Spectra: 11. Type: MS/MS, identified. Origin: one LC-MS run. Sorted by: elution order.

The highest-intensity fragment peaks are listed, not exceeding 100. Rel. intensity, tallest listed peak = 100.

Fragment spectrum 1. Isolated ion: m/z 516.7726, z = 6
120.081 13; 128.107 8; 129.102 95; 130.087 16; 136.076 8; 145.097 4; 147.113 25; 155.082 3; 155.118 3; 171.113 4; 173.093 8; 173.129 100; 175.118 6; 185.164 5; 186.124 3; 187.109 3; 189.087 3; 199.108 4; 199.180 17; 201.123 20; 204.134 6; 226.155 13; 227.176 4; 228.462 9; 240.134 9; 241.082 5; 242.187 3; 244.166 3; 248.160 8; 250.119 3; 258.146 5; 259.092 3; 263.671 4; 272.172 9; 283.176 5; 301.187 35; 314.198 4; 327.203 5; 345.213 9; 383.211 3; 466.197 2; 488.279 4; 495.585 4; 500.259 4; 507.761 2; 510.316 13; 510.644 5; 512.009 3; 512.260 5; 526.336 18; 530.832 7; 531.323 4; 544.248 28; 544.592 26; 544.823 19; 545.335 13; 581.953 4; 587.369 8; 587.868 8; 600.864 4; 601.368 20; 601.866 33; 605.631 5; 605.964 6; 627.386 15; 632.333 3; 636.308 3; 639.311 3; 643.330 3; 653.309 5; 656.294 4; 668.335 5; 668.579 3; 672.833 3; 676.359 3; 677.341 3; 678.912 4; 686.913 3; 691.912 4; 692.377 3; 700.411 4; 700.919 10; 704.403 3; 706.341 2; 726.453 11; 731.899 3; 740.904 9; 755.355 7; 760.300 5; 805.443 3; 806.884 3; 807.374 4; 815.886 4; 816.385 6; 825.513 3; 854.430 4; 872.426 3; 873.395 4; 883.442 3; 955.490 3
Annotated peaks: 129.102 y1-H2O, 130.087 y1-NH3, 147.113 y1, 173.129 a2, 186.124 y2-H2O, 187.109 y2-NH3, 201.123 b2, 204.134 y2, 263.671 y5++, 283.176 y3-H2O, 301.187 y3, 314.198 y6++, 327.203 int TPK, 526.336 y5, 627.386 y6, 692.377 y13++, 726.453 y7, 731.899 y14-H2O++, 740.904 y14++, 825.513 y8
Proposed sequence: TVIIKEEEEDTAEKPGKEEDVVTPKPGK (confidence 90%)
Calculated monoisotopic mass: 3094.5922 Da

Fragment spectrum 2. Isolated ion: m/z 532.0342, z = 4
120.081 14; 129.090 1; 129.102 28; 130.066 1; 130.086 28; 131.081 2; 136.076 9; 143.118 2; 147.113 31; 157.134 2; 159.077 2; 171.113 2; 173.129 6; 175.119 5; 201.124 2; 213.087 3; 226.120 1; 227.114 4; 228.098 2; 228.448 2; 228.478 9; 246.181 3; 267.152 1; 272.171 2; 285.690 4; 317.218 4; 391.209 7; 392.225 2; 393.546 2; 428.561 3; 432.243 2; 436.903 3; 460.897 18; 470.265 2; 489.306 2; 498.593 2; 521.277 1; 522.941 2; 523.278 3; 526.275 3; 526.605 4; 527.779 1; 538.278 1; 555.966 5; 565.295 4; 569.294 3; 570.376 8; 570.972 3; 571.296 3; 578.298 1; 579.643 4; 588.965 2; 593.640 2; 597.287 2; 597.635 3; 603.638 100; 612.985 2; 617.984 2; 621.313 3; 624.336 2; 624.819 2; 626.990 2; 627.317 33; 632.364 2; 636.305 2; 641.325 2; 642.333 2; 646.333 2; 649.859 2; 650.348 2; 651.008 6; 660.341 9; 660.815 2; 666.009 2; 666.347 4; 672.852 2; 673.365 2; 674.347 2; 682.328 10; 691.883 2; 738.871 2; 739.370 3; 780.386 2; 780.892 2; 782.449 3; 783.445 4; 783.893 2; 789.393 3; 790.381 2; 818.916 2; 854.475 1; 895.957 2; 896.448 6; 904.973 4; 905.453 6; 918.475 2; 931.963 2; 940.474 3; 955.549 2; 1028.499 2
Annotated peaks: 120.081 imm F, 129.102 y1-H2O, 130.086 y1-NH3, 143.118 int AV-CO, 147.113 y1, 171.113 int AV, 173.129 int TV-CO, 201.124 int TV, 227.114 b2-NH3, 246.181 y2, 317.218 y3, 391.209 b3, 393.546 b10+++, 432.243 y4, 460.897 b12+++, 498.593 b13+++, 527.779 precursor-NH3++++, 538.278 b4, 565.295 b15+++, 603.638 b16+++, 624.336 y12++, 624.819 b11-NH3++, 627.317 b17+++, 632.364 y6, 660.341 b18+++, 672.852 y13++, 682.328 b12-NH3++, 738.871 b13-NH3++, 789.393 b14-NH3++, 895.957 b16-H2O++, 896.448 b16-NH3++, 931.963 b17-NH3++, 940.474 b17++
Proposed sequence: SRFFSRPSGRSDLTVDAVK (confidence 99%)
Calculated monoisotopic mass: 2124.1076 Da

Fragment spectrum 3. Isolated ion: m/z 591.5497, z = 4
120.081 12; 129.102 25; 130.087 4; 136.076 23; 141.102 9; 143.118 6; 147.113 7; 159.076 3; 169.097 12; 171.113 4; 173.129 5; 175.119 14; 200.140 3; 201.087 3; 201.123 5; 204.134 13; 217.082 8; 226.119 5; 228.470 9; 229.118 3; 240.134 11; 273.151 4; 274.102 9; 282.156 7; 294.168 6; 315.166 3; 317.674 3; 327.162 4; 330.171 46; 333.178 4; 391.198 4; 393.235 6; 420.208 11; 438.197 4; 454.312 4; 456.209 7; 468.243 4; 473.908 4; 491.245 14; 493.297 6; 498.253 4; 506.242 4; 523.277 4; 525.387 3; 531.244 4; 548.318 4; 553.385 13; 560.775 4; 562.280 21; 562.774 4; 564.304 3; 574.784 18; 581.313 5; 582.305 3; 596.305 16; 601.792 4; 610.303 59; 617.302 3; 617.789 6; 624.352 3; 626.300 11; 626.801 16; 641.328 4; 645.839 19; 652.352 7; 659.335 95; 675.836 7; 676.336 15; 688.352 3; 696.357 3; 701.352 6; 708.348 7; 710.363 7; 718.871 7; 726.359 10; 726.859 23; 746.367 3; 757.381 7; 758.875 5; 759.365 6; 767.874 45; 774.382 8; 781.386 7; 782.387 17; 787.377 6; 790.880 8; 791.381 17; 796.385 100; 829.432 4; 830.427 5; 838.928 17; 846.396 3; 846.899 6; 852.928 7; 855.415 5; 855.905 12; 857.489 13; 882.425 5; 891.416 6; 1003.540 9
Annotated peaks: 129.102 y1-H2O, 130.087 y1-NH3, 136.076 imm Y, 141.102 int PA-CO, 143.118 int AV-CO, 147.113 y1, 159.076 int AS, 169.097 int PA, 171.113 int AV, 173.129 int VT-CO, 201.123 int VT, 204.134 y2, 217.082 int TD, 240.134 int PAA, 274.102 int TDG, 315.166 y3-H2O, 330.171 y7++, 333.178 y3, 420.208 y4, 456.209 int PAASE, 473.908 b13+++, 491.245 y5, 523.277 b9++, 562.280 y6, 574.784 b10++, 601.792 b11-NH3++, 610.303 b11++, 641.328 y7-H2O, 659.335 y7, 701.352 b13-H2O++, 710.363 b13++, 758.875 b14-H2O++, 759.365 b14-NH3++, 767.874 b14++, 787.377 b15-H2O++, 796.385 b15++, 829.432 y9, 852.928 b16++
Proposed sequence: RAQRPTATYCAVTDGIPAASEGK (confidence 99%)
Calculated monoisotopic mass: 2362.1699 Da

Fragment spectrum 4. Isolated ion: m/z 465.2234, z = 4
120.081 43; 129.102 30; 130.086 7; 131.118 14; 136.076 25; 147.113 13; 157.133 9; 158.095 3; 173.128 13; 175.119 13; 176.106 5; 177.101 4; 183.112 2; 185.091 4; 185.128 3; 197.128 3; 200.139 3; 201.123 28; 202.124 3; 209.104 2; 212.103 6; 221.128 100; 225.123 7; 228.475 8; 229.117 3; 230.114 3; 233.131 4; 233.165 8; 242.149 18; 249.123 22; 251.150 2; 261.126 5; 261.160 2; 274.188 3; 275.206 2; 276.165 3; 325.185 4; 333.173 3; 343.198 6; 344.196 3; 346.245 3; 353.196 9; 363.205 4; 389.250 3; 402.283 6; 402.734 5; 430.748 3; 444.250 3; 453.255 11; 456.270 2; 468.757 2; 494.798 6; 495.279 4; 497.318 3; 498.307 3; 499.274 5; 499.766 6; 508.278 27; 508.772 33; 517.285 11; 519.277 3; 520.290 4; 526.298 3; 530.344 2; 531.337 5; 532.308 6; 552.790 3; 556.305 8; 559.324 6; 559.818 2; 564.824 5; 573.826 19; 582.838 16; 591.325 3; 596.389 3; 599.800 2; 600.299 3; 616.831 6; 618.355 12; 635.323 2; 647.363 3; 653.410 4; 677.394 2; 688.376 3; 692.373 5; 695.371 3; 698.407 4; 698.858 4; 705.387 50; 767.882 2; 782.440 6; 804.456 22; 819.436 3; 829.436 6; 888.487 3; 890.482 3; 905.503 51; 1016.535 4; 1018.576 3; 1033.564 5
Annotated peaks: 120.081 imm F, 158.095 y1-NH3, 175.119 y1, 197.128 b2-CH4SO, 233.131 a2, 261.126 b2, 276.165 y2, 389.250 y3, 520.290 y4, 591.325 y5, 692.373 y6, 829.436 y7
Proposed sequence: M(+15.99)LSPNFDAHHTAMLTR (confidence 90%)
Calculated monoisotopic mass: 1856.8662 Da

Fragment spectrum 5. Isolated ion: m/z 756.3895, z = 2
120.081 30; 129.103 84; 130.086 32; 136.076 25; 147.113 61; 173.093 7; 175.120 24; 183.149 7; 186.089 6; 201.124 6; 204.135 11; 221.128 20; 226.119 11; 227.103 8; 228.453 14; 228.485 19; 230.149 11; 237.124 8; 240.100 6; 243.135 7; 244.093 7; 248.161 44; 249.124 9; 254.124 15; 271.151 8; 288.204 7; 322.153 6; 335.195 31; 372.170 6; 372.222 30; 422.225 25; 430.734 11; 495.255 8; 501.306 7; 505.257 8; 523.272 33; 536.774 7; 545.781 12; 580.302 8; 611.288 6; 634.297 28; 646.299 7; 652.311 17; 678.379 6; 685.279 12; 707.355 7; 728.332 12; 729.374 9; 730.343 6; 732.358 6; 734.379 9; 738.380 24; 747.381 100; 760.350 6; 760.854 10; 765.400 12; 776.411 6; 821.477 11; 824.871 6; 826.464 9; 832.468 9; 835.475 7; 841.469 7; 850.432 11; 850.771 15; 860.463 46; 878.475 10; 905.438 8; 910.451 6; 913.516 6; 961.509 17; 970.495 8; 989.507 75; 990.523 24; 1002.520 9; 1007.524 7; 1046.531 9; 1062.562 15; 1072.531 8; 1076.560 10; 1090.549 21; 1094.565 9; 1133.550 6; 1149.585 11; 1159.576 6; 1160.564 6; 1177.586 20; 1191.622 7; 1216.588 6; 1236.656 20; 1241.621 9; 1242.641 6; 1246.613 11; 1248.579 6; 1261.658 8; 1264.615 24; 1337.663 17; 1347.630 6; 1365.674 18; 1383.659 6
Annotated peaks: 120.081 imm F, 129.103 y1-H2O, 130.086 y1-NH3, 147.113 y1, 230.149 y2-H2O, 243.135 int EI, 248.161 y2, 254.124 b2-NH3, 271.151 b2, 335.195 y3, 422.225 y4, 430.734 b7++, 495.255 b8++, 505.257 b4, 523.272 y5, 536.774 b9-H2O++, 545.781 b9++, 634.297 b5, 652.311 y6, 729.374 b6-H2O, 730.343 b6-NH3, 747.381 b6, 765.400 y7, 832.468 a7, 860.463 b7, 878.475 y8, 961.509 a8, 989.507 b8, 1007.524 y9, 1062.562 a9, 1072.531 b9-H2O, 1076.560 y10-H2O, 1090.549 b9, 1094.565 y10, 1149.585 a10, 1159.576 b10-H2O, 1160.564 b10-NH3, 1177.586 b10, 1241.621 y11, 1246.613 b11-H2O, 1264.615 b11, 1337.663 a12, 1365.674 b12
Proposed sequence: NRFSEILETSSTK (confidence 99%)
Calculated monoisotopic mass: 1510.7627 Da

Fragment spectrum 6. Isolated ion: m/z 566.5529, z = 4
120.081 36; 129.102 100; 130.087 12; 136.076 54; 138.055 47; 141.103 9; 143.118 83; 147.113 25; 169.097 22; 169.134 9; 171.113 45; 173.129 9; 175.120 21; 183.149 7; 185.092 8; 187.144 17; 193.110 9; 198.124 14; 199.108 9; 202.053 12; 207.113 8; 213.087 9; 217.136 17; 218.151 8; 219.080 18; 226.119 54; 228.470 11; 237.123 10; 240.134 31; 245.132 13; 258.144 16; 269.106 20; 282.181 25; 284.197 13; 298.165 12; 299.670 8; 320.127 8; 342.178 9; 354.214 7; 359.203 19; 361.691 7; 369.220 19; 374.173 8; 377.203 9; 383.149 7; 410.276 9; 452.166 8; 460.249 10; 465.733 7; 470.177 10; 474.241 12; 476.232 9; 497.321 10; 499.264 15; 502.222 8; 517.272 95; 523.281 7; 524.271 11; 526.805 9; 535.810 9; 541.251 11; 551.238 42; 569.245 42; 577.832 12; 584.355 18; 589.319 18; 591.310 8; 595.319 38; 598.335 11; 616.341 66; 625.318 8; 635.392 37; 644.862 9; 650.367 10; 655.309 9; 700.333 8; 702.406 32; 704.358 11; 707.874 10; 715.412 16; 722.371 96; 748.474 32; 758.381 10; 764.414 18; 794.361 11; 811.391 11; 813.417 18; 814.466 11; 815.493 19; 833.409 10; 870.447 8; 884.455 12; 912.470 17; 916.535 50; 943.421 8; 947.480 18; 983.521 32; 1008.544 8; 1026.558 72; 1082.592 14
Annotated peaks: 120.081 imm F, 129.102 y1-H2O, 130.087 y1-NH3, 147.113 y1, 258.144 y2-H2O, 269.106 b2, 282.181 int PAL, 354.214 int PQK, 361.691 y6++, 377.203 y3, 383.149 b3, 410.276 int KPAL, 452.166 b4-H2O, 465.733 y8-NH3++, 470.177 b4, 474.241 y8++, 524.271 y4, 541.251 a5, 551.238 b5-H2O, 569.245 b5, 625.318 y5, 704.358 y6-H2O, 722.371 y6, 794.361 b7, 833.409 y7-NH3, 947.480 y8
Proposed sequence: HMNSVPQKPALIPQPTFTEK (confidence 99%)
Calculated monoisotopic mass: 2262.1831 Da
Another precursor seems to contribute: AVLMEKPDVVVGTPSR, charge 3, m/z 566.65; its peaks: 171.113 b2, 175.120 y1, 284.197 b3, 359.203 y3, 460.249 y4, 517.272 y5, 616.341 y6, 715.412 y7, 884.455 b8, 983.521 b9, 1026.558 y10, 1082.592 b10

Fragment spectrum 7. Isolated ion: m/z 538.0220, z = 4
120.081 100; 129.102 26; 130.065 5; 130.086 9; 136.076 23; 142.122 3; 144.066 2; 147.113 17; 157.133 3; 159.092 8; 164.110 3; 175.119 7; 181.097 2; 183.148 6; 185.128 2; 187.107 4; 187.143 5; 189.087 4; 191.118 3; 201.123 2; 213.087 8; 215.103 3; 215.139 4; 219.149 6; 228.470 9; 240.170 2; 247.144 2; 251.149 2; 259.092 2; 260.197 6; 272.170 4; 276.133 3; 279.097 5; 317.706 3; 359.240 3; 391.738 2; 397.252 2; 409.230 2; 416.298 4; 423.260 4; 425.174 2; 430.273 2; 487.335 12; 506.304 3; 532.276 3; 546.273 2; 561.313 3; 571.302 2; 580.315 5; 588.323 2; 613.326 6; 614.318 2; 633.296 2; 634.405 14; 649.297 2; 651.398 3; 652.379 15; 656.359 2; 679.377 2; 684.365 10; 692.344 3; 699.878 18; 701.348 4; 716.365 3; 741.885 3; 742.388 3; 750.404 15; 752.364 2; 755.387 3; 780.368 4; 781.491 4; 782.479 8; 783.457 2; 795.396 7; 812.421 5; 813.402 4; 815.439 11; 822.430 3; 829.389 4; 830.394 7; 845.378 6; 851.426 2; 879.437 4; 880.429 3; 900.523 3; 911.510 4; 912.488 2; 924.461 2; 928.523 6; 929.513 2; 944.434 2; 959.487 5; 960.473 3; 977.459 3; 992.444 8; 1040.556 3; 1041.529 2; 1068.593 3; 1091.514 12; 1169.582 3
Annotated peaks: 120.081 imm F, 129.102 y1-H2O, 130.086 y1-NH3, 136.076 imm Y, 147.113 y1, 219.149 a2, 247.144 b2, 260.197 y2, 397.252 y3, 425.174 int ASEH, 613.326 y5, 684.365 y6, 716.365 b6, 752.364 y13-NH3++, 795.396 y7-NH3, 812.421 y7, 879.437 b7, 959.487 y8, 1040.556 y9-H2O, 1041.529 y9-NH3, 1091.514 b9
Proposed sequence: VFERPSYPDVFQASEHIK (confidence 99%)
Calculated monoisotopic mass: 2148.0640 Da
Another precursor seems to contribute: KVDVEEEFFALRK, charge 3, m/z 537.29; its peaks: 416.298 y3, 487.335 y4, 571.302 b5, 634.405 y5, 829.389 b7

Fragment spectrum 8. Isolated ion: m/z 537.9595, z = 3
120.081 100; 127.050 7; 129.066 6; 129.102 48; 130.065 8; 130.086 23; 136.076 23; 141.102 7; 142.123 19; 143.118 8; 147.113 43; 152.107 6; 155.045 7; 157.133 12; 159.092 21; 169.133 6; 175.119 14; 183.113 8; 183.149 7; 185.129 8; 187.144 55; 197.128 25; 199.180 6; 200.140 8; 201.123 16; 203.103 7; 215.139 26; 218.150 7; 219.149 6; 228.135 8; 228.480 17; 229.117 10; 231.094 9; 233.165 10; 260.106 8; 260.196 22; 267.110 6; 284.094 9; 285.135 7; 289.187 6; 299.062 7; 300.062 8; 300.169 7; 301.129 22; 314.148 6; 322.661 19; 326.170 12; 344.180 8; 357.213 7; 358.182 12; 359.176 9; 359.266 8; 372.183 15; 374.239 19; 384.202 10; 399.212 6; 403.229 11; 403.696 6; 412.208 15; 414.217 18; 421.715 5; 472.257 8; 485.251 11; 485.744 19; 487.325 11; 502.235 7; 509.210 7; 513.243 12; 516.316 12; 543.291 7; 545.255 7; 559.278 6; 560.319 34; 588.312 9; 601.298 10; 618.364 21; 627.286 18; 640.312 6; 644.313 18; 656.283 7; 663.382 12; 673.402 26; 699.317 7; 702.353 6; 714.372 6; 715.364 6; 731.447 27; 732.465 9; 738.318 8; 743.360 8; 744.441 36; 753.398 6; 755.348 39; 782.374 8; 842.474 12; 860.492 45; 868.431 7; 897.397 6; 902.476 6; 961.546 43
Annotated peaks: 120.081 imm F, 129.102 y1-H2O, 130.086 y1-NH3, 147.113 y1, 159.092 imm W, 219.149 a2, 260.196 y2, 314.148 b5++, 357.213 y3-NH3, 374.239 y3, 384.202 b3, 485.251 a4, 509.210 int HENQ, 513.243 b4, 543.291 y4-NH3, 560.319 y4, 627.286 b5, 673.402 y5, 738.318 b6-NH3, 744.441 y6, 755.348 b6, 868.431 b7
Proposed sequence: VFHENQLAIWNLK (confidence 99%)
Calculated monoisotopic mass: 1610.8569 Da

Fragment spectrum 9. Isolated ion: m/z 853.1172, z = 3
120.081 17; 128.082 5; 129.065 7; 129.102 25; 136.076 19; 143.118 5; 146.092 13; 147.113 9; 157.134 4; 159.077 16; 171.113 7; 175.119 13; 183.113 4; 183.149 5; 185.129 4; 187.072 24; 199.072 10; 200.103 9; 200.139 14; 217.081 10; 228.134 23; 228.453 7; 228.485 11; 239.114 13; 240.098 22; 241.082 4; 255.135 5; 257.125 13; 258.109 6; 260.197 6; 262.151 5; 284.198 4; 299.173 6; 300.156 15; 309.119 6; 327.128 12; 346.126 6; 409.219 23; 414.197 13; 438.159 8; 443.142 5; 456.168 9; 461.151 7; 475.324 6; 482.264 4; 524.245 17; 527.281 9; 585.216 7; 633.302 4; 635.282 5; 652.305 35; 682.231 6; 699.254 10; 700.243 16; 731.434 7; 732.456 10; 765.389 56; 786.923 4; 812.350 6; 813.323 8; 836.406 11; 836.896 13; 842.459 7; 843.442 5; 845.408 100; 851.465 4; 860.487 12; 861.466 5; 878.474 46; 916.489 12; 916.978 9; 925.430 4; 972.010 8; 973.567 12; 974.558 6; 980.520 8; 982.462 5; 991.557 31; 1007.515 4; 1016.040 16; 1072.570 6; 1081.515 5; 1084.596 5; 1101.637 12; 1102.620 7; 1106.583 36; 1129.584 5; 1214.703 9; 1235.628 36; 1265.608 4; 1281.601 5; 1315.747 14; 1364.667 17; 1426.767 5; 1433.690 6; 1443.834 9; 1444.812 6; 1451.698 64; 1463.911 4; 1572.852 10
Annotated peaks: 129.102 y1-H2O, 147.113 y1, 159.077 a2, 187.072 b2, 260.197 y2, 299.173 int ALN, 300.156 b3, 414.197 b4, 475.324 y4, 527.281 b5, 731.434 y6, 786.923 y13++, 842.459 y7-H2O, 843.442 y7-NH3, 860.487 y7, 916.489 y15++, 972.010 y16-NH3++, 973.567 y8, 980.520 y16++, 1007.515 y17-NH3++, 1016.040 y17++, 1072.570 y18++, 1084.596 y9-NH3, 1101.637 y9, 1129.584 y19++, 1214.703 y10, 1315.747 y11, 1426.767 y12-NH3, 1443.834 y12, 1572.852 y13
Proposed sequence: DALNLAQMQEQTLQLEQQSKLK (confidence 99%)
Calculated monoisotopic mass: 2556.3218 Da

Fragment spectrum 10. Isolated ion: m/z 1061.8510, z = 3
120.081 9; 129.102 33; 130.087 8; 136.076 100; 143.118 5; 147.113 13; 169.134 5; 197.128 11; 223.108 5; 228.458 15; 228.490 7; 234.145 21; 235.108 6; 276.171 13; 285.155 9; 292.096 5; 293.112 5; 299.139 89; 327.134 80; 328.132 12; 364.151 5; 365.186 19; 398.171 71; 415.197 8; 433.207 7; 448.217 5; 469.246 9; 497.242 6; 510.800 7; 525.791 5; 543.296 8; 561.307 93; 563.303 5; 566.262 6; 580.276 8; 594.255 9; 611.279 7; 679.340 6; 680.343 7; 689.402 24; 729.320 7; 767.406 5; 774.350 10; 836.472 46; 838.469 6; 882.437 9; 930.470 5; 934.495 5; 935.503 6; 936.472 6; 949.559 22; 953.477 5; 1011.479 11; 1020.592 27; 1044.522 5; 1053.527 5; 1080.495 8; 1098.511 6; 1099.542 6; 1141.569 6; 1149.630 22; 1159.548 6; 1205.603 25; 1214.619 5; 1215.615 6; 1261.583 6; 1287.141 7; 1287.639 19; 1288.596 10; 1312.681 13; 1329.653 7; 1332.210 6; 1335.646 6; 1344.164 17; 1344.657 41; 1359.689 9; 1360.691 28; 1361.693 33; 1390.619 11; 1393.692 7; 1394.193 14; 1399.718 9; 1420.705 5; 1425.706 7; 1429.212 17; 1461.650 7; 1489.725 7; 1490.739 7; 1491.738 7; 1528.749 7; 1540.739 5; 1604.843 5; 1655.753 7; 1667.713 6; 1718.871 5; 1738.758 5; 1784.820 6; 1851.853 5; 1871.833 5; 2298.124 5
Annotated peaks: 120.081 imm F, 129.102 y1-H2O, 130.087 y1-NH3, 136.076 imm Y, 147.113 y1, 169.134 int PV-CO, 197.128 int PV, 234.145 y2, 235.108 int YA, 276.171 int FK, 285.155 int AVN, 293.112 int YE, 299.139 a2, 327.134 b2, 364.151 int YEA, 365.186 y3, 398.171 b3, 448.217 int YAVN, 469.246 a4, 497.242 b4, 510.800 y9++, 543.296 y5-H2O, 561.307 y5, 594.255 b5-NH3, 611.279 b5, 689.402 y6, 774.350 b6, 836.472 y7, 936.472 y16++, 949.559 y8, 1020.592 y9, 1149.630 y10, 1205.603 y21++, 1287.141 y22++, 1287.639 y22++ 13C, 1312.681 y11, 1335.646 y23-NH3++, 1344.164 y23++, 1344.657 y23++ 13C, 1393.692 y24++, 1394.193 y24++ 13C, 1399.718 y12, 1420.705 y25-NH3++, 1425.706 b12, 1429.212 y25++, 1528.749 y13, 1540.739 b13, 1655.753 b14, 1784.820 b15, 1871.833 b16
Proposed sequence: YYAVNYPLRDGIDDESYEAIFKPVMSK (confidence 99%)
Calculated monoisotopic mass: 3182.5271 Da
Another precursor seems to contribute: GM(+15.99)SLNLEPDNVGVVVFGNDK, charge 2, m/z 1060.52; its peaks: 292.096 b3, 433.207 y4, 580.276 y5, 679.340 y6, 934.495 y9, 1359.689 y13

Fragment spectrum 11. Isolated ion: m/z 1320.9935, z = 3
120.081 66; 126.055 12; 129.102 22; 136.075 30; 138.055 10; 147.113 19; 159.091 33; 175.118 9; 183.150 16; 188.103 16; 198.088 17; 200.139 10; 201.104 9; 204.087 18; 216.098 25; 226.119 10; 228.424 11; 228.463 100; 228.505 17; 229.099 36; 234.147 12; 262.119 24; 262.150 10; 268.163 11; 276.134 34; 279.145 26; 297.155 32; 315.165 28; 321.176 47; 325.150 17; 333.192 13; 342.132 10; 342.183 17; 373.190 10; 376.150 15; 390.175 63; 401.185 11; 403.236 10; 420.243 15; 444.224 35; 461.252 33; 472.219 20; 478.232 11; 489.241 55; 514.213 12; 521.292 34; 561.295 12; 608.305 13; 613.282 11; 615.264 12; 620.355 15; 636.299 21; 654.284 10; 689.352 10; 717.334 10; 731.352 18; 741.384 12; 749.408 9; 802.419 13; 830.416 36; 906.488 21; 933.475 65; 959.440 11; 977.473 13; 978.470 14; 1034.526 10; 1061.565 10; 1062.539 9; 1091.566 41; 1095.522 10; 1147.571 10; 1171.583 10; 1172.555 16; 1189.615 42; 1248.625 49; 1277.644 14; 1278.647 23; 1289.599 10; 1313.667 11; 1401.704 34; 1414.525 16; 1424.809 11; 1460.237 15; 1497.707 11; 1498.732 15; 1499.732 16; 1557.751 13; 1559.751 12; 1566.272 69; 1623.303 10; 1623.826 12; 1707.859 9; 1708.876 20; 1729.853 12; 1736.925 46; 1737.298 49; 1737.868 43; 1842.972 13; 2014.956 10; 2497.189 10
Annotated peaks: 120.081 imm F, 136.075 imm Y, 175.118 y1, 262.119 b3, 262.150 y2, 342.183 int PMI, 376.150 int PDY, 390.175 b4, 461.252 a5, 472.219 b5-NH3, 489.241 b5, 561.295 y5, 636.299 int PDYLF, 654.284 int PQQQGD, 689.352 y6, 717.334 b7, 802.419 a8, 830.416 b8, 933.475 y8, 1061.565 y9, 1189.615 y10, 1248.625 y23++, 1313.667 y24-NH3++, 1401.704 y12, 1460.237 y26++, 1557.751 y28-NH3++, 1559.751 y14, 1566.272 y28++, 1729.853 y16, 1842.972 y17
Proposed sequence: GGFQVPMIPDYLFPQQQGDLGLGTPDQKPFQGLESR (confidence 99%)
Calculated monoisotopic mass: 3959.9516 Da

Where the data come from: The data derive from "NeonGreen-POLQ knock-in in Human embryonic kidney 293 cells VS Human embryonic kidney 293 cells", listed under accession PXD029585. Sample source (organism): Homo sapiens. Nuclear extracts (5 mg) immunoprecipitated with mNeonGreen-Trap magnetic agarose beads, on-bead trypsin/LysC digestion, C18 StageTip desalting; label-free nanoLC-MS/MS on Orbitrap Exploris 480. Sample details: strain: HEK-293T; material: nuclear extract; extract: mNeonGreen-Trap immunoprecipitation. Digested with trypsin. Mass spectrometer Orbitrap Exploris 480, fragmentation HCD.